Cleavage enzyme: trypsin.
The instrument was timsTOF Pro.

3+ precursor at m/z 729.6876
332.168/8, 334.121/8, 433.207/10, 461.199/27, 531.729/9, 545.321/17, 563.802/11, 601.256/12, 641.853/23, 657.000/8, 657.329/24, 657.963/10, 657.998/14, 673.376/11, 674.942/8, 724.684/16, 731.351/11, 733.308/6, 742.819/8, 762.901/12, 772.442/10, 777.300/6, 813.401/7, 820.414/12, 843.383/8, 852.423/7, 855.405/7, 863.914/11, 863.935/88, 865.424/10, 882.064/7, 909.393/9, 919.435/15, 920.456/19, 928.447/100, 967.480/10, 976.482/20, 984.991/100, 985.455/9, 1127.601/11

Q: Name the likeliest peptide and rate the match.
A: SMLESDNQRPQEVQGDLLK (confident, 99%)

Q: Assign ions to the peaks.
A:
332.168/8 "unknown", 334.121/8 "unknown", 433.207/10 "a4", 461.199/27 "b4", 531.729/9 "unknown", 545.321/17 "y5", 563.802/11 "y10++", 601.256/12 "unknown", 641.853/23 "y11++", 657.000/8 "y17+++", 657.329/24 "unknown", 657.963/10 "unknown", 657.998/14 "unknown", 673.376/11 "y6", 674.942/8 "unknown", 724.684/16 "unknown", 731.351/11 "unknown", 733.308/6 "unknown", 742.819/8 "unknown", 762.901/12 "y13++", 772.442/10 "y7", 777.300/6 "b7", 813.401/7 "unknown", 820.414/12 "y14++", 843.383/8 "unknown", 852.423/7 "unknown", 855.405/7 "y15-NH3++", 863.914/11 "unknown", 863.935/88 "y15++", 865.424/10 "unknown", 882.064/7 "unknown", 909.393/9 "unknown", 919.435/15 "y16-H2O++", 920.456/19 "unknown", 928.447/100 "y16++", 967.480/10 "unknown", 976.482/20 "y17-NH3++", 984.991/100 "y17++", 985.455/9 "unknown", 1127.601/11 "unknown"